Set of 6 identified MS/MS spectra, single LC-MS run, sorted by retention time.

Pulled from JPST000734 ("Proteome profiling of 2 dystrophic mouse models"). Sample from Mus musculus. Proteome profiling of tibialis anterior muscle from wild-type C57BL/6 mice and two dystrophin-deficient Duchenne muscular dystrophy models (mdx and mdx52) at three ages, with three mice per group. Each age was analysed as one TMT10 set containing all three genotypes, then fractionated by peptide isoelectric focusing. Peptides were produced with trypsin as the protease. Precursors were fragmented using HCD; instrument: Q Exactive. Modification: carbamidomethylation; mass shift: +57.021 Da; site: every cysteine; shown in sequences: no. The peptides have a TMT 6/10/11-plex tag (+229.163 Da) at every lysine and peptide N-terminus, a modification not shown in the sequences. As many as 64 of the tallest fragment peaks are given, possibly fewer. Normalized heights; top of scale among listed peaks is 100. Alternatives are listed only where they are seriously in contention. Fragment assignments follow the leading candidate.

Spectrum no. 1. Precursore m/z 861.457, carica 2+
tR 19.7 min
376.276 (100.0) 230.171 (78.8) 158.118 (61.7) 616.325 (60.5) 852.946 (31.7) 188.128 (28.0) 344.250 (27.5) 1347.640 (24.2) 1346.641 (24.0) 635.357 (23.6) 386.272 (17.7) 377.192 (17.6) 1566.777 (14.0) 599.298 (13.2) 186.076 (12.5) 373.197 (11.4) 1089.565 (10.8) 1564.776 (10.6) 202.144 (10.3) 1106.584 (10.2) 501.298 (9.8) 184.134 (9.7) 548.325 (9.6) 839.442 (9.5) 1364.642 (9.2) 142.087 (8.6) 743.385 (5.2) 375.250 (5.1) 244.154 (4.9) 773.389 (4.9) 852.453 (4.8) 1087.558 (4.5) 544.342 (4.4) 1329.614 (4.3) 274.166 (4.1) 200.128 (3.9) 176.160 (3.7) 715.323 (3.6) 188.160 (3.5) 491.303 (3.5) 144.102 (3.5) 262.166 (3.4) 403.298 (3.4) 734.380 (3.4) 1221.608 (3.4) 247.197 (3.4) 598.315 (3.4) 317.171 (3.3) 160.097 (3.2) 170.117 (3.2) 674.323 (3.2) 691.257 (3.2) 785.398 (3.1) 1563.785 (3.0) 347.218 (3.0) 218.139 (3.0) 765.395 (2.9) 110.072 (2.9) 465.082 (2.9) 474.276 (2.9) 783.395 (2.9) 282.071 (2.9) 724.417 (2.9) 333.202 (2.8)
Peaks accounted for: 376.276 = y1+ +K, 491.303 = y2+ +D, 548.325 = y3+ +G, 635.357 = y4+ +S, 1106.584 = y8+, 1221.608 = y9+ +D, 386.272 = b1+ +R, 501.298 = b2+ +D, 616.325 = b3+ +D, 1087.558 = b7+, 1346.641 = b10+ +SGD, 474.276 = y2-NH3+, 1089.565 = y8-NH3+, 598.315 = b3-H2O+, 599.298 = b3-NH3+, 1329.614 = b10-NH3+, 852.453 = prec-H2O++, 852.946 = prec-NH3++, 230.171 = intact tag, 1347.640 = b10+ isotope
Match: RDDQTLESGDK (99%)

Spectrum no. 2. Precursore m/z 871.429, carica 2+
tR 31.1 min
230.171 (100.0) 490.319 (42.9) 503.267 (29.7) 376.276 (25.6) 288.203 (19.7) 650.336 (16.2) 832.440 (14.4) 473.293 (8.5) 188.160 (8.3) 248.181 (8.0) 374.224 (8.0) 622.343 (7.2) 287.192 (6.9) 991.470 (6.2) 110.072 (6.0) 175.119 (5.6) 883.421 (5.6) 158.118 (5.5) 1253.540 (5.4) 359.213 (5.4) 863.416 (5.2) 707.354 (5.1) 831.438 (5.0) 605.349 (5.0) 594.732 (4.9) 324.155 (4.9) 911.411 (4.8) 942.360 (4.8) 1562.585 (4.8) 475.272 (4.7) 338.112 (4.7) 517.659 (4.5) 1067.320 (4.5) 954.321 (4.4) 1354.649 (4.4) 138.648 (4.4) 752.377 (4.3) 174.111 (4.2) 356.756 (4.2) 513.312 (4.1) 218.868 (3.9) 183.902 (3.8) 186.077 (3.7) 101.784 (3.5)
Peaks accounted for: 376.276 = y1+ +K, 490.319 = y2+ +N, 605.349 = y3+ +D, 831.438 = y5+ +PE, 991.470 = y6+ +C, 287.192 = b1+ +G, 374.224 = b2+ +S, 503.267 = b3+ +E, 650.336 = b4+ +F, 911.411 = b6+ +TC, 473.293 = y2-NH3+, 475.272 = a3+, 622.343 = a4+, 883.421 = a6+, 230.171 = intact tag
Match: GSEFTCPEDNK (99%)

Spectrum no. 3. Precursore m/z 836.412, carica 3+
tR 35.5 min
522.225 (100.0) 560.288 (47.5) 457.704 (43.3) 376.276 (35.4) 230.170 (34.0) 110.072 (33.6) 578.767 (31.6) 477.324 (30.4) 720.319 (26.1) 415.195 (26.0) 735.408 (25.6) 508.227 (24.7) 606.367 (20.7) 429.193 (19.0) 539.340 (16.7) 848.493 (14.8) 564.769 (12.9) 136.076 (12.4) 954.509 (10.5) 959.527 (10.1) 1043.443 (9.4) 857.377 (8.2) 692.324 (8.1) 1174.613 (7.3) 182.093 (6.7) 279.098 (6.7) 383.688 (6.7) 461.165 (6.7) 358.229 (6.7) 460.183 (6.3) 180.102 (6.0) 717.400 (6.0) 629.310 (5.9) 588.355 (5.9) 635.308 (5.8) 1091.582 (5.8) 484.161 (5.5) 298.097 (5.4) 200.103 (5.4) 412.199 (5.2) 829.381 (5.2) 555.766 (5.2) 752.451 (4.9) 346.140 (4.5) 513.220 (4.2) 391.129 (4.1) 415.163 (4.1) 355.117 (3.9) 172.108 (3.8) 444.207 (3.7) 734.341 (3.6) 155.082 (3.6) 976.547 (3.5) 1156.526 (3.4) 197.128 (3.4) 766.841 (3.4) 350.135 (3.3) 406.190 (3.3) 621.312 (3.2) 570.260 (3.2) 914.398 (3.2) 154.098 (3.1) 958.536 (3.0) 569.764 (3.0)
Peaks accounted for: 376.276 = y1+ +K, 477.324 = y2+ +T, 606.367 = y3+ +E, 735.408 = y4+ +E, 848.493 = y5+ +L, 976.547 = y6+ +Q, 1091.582 = y7+ +D, 358.229 = b1+ +Q, 560.288 = b3+ +SD, 720.319 = b4+ +C, 857.377 = b5+ +H, 429.193 = b5++, 914.398 = b6+ +G, 457.704 = b6++, 1043.443 = b7+ +E, 522.225 = b7++, 1156.526 = b8+ +I, 578.767 = b8++, 635.308 = b9++ +I, 588.355 = y3-H2O+, 717.400 = y4-H2O+, 958.536 = y6-H2O+, 959.527 = y6-NH3+, 1174.613 = y8-CH4SO+, 513.220 = b7-H2O++, 569.764 = b8-H2O++, 692.324 = a4+, 829.381 = a5+, 298.097 = internal CH, 355.117 = internal CHG, 391.129 = internal M[Oxidation]DQ, 484.161 = internal CHGE, 110.072 = imm. H, 230.170 = intact tag
Match: QSDCHGEIIM[Oxidation]DQLEETK (99%)

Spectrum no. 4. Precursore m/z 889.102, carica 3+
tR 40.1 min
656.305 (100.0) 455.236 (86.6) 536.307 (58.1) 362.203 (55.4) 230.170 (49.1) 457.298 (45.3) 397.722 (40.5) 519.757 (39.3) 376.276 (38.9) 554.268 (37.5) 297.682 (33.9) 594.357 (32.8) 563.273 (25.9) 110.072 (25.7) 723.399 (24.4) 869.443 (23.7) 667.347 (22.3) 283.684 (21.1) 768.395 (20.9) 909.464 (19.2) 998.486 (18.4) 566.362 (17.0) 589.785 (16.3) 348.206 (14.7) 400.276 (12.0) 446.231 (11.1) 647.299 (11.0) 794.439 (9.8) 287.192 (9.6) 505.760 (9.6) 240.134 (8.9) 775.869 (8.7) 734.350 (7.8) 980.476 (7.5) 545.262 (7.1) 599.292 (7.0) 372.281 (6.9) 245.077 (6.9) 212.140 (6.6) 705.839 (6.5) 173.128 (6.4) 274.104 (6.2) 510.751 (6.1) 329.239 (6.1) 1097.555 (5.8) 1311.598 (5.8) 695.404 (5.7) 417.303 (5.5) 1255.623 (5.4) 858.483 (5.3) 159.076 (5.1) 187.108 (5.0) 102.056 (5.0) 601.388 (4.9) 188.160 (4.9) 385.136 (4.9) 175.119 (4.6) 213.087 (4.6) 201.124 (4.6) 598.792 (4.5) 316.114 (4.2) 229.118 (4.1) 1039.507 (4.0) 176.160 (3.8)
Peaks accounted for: 376.276 = y1+ +K, 536.307 = y2+ +C, 667.347 = y3+ +M, 768.395 = y4+ +T, 869.443 = y5+ +T, 998.486 = y6+ +E, 1097.555 = y7+ +V, 1255.623 = y9+ +GT, 287.192 = b1+ +G, 400.276 = b2+ +L, 457.298 = b3+ +G, 594.357 = b4+ +H, 297.682 = b4++, 723.399 = b5+ +E, 362.203 = b5++, 794.439 = b6+ +A, 397.722 = b6++, 909.464 = b7+ +D, 455.236 = b7++, 519.757 = b8++ +E, 563.273 = b9++ +S, 598.792 = b10++ +A, 1311.598 = b11+ +D, 656.305 = b11++, 705.839 = b12++ +V, 734.350 = b13++ +G, 980.476 = y6-H2O+, 446.231 = b7-H2O++, 510.751 = b8-H2O++, 554.268 = b9-H2O++, 589.785 = b10-H2O++, 647.299 = b11-H2O++, 775.869 = b14-H2O++, 372.281 = a2+, 566.362 = a4+, 695.404 = a5+, 159.076 = internal SA, 173.128 = internal TV-CO, 201.124 = internal TV, 229.118 = internal VE, 245.077 = internal DE, 274.104 = internal SAD, 316.114 = internal EAD, 102.056 = imm. E, 110.072 = imm. H, 230.170 = intact tag
Match: GLGHEADESADVGTVETTMCK (99%)

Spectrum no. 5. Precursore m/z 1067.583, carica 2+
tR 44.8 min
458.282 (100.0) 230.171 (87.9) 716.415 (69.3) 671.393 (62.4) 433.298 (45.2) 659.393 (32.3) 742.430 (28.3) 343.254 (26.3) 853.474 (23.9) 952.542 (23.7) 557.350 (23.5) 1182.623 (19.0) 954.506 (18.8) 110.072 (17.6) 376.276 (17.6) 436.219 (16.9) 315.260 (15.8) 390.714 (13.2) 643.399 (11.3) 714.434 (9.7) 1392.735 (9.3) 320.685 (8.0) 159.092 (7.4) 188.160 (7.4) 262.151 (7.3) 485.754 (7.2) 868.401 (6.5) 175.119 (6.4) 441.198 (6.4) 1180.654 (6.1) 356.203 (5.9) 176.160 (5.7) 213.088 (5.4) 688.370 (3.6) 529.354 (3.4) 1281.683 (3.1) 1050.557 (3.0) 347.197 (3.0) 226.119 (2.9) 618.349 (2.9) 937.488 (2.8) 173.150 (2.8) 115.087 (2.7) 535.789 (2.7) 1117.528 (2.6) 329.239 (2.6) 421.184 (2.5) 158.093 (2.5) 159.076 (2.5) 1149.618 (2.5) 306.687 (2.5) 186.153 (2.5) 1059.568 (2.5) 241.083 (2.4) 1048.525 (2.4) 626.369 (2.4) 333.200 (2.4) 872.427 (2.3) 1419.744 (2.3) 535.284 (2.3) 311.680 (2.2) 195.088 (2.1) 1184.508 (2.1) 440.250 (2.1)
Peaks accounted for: 376.276 = y1+ +K, 433.298 = y2+ +G, 659.393 = y4+ +PE, 716.415 = y5+ +G, 853.474 = y6+ +H, 952.542 = y7+ +V, 1180.654 = y9+ +ID, 1392.735 = y11+ +PD, 343.254 = b1+ +L, 458.282 = b2+ +D, 557.350 = b3+ +V, 671.393 = b4+ +N, 742.430 = b5+ +A, 954.506 = b7+ +PD, 1182.623 = b9+ +ID, 1281.683 = b10+ +V, 937.488 = b7-NH3+, 315.260 = a1+, 529.354 = a3+, 643.399 = a4+, 714.434 = a5+, 195.088 = internal HG, 213.088 = internal PD, 421.184 = internal HGPE, 441.198 = internal PDID, 110.072 = imm. H, 230.171 = intact tag
Match: LDVNAPDIDVHGPEGK (99%)

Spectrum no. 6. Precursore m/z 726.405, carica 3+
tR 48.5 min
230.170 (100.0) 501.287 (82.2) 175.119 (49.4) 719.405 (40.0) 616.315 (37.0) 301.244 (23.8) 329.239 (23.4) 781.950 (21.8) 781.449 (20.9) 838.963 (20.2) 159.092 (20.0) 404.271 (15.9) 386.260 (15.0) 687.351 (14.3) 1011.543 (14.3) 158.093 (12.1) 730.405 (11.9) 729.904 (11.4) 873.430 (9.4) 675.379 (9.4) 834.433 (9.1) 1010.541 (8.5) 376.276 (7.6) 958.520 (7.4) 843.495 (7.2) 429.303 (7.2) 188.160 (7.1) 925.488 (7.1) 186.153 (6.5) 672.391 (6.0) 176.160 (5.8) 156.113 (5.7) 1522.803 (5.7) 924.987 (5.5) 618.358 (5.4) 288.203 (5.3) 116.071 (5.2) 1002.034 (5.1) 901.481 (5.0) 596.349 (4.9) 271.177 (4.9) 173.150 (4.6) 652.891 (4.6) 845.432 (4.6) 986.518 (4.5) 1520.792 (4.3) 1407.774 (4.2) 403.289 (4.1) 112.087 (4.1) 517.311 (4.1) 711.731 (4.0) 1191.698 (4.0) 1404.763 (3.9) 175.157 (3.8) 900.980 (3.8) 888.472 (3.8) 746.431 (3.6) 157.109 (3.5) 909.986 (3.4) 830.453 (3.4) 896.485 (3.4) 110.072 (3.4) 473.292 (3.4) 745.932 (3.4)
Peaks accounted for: 175.119 = y1+ +R, 288.203 = y2+ +L, 517.311 = y5+ +GTA, 618.358 = y6+ +T, 719.405 = y7+ +T, 834.433 = y8+ +D, 1191.698 = y9+ +K, 596.349 = y9++, 652.891 = y10++ +I, 745.932 = y11++ +W, 781.449 = y12++ +A, 838.963 = y13++ +D, 924.987 = y15++ +GD, 329.239 = b1+ +V, 386.260 = b2+ +G, 501.287 = b3+ +D, 616.315 = b4+ +D, 687.351 = b5+ +A, 873.430 = b6+ +W, 986.518 = b7+ +I, 672.391 = b8++ +K, 729.904 = b9++ +D, 909.986 = b13++, 157.109 = y1-H2O+, 158.093 = y1-NH3+, 271.177 = y2-NH3+, 830.453 = y13-NH3++, 900.980 = b13-H2O++, 901.481 = b13-NH3++, 301.244 = a1+, 473.292 = a3+, 845.432 = a6+, 958.520 = a7+, 112.087 = imm. R-NH3, 159.092 = imm. W, 230.170 = intact tag, 730.405 = b9++ isotope, 746.431 = y11++ isotope, 781.950 = y12++ isotope, 925.488 = y15++ isotope
Match: VGDDAWIKDTTGTALR (99%)